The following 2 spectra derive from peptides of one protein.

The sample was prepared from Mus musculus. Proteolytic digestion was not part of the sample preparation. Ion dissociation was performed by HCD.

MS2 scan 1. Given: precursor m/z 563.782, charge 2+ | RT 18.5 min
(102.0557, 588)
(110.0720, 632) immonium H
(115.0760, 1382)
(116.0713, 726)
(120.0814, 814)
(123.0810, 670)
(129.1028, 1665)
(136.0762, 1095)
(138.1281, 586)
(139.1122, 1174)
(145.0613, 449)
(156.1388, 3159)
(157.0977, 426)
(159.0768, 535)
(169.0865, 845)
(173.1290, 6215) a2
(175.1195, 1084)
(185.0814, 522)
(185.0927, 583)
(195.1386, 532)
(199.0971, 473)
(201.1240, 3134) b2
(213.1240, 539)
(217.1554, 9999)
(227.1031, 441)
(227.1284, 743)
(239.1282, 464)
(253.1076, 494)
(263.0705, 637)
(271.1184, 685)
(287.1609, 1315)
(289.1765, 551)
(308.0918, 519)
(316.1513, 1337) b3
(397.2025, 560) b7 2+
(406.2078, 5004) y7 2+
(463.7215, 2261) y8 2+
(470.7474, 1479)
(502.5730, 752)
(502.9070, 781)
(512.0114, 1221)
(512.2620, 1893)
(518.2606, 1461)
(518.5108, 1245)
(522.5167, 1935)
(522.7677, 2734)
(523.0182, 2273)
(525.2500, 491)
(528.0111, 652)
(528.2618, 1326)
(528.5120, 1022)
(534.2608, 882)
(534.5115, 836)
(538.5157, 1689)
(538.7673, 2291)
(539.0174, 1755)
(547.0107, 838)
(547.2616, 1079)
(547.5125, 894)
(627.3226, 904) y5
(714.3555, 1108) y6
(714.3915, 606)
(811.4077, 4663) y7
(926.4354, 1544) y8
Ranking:
1. SLDPSHRISD [almost certain]

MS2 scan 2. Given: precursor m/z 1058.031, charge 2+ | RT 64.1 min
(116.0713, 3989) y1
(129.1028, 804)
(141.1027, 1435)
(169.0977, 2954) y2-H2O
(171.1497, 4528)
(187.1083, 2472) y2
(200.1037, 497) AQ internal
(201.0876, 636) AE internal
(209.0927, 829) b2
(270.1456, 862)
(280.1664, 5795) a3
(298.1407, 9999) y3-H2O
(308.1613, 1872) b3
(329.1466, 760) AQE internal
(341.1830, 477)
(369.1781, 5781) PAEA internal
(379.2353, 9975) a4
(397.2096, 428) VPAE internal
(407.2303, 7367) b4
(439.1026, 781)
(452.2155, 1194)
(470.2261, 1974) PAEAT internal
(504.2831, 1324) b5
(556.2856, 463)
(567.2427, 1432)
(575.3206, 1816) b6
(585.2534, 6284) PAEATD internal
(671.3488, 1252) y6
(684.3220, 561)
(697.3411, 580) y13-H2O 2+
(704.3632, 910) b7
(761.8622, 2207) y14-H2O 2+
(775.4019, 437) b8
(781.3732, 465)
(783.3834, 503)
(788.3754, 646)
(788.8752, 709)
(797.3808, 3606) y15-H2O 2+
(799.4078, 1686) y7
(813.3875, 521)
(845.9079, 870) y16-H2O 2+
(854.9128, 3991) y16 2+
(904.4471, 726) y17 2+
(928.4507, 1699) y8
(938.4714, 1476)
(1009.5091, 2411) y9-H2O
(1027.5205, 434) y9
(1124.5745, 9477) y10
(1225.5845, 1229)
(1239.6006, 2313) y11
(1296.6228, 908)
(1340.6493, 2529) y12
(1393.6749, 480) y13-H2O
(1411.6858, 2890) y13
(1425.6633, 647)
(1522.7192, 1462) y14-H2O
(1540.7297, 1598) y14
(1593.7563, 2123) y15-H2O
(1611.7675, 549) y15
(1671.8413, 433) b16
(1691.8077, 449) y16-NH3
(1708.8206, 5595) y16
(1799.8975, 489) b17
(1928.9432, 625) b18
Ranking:
1. [Gln->pyro-Glu]-QPVVPAEATDPVEQRAQEAP [almost certain]

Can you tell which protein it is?
Cholecystokinin (Cck, P09240).

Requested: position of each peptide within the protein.
QPVVPAEATDPVEQRAQEAP (21-40), SLDPSHRISD (85-94).

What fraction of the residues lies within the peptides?
The protein has 115 residues and they cover 30 of them (26%).